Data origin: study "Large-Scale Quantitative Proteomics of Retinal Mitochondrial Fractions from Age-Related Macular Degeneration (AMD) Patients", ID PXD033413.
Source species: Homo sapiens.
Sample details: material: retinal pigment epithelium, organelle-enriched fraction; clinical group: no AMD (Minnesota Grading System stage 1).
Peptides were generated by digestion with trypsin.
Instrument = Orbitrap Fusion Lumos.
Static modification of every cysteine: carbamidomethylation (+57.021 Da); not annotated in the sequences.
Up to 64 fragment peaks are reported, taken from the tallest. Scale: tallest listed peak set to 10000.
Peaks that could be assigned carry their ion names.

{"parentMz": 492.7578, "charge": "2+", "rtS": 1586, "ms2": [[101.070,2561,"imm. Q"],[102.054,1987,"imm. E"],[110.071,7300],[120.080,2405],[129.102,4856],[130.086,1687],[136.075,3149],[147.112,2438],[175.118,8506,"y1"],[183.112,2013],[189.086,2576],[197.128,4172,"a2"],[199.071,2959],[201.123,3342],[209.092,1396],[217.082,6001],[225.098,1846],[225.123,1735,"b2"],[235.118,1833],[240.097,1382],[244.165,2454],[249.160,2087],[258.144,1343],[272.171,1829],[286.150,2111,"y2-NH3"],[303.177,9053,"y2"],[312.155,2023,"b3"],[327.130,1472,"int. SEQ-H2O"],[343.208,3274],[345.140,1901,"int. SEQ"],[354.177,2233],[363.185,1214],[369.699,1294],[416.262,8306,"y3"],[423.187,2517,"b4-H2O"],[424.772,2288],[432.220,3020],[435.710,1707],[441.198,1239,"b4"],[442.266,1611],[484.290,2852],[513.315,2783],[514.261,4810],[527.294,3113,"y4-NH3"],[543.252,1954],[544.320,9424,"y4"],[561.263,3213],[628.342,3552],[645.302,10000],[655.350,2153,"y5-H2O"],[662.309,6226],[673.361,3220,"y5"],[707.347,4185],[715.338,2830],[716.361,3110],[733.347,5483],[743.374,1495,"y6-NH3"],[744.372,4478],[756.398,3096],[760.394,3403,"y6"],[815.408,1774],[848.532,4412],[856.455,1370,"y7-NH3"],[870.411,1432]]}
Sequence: (-18.01)-ELSEQIQR (more likely than not, 75%)